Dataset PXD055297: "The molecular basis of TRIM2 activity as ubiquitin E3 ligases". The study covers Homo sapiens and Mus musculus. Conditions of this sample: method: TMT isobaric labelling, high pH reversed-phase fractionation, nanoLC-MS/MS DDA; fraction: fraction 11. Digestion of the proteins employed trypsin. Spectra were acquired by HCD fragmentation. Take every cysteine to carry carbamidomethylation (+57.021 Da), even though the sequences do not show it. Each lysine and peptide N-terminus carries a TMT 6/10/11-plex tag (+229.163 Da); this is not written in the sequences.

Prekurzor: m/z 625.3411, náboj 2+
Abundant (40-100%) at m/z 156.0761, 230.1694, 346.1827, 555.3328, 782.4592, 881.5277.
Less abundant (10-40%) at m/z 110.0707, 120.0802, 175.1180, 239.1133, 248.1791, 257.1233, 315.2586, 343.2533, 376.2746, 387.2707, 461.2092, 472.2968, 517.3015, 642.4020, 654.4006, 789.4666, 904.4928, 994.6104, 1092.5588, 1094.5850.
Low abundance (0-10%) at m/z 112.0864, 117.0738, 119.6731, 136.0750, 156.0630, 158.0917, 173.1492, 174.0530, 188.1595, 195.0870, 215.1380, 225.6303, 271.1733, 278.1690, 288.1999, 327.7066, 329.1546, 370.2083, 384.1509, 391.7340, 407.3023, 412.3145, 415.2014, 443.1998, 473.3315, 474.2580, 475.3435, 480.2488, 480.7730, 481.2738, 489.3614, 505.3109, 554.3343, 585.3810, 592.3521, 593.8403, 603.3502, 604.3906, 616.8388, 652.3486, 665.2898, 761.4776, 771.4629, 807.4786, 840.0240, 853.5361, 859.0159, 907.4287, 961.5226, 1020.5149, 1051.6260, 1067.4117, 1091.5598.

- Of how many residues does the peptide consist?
  Peptide length = 9 residues.

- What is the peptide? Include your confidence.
    LEIGFN[Deamidated]GNR [99%]

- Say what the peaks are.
  112.0864 -> immonium R-NH3, 120.0802 -> immonium F, 158.0917 -> y(1)-NH3, 175.1180 -> y(1), 230.1694 -> cleaved tag, 315.2586 -> a(1), 329.1546 -> y(3)-NH3, 343.2533 -> b(1), 346.1827 -> y(3), 443.1998 -> y(4)-H2O, 461.2092 -> y(4), 472.2968 -> b(2), 585.3810 -> b(3), 642.4020 -> b(4), 665.2898 -> y(6), 761.4776 -> a(5), 771.4629 -> b(5)-H2O, 789.4666 -> b(5), 904.4928 -> b(6), 907.4287 -> y(8), 961.5226 -> b(7)

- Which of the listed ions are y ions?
  y1, y3, y4, y6 and y8.

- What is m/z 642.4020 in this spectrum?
  m/z 642.4020 is identified as b(4), representing the first 4 residues (LEIG), charge 1+.

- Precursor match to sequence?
  Theory gives m/z 625.3405; the error is then +0.9 ppm.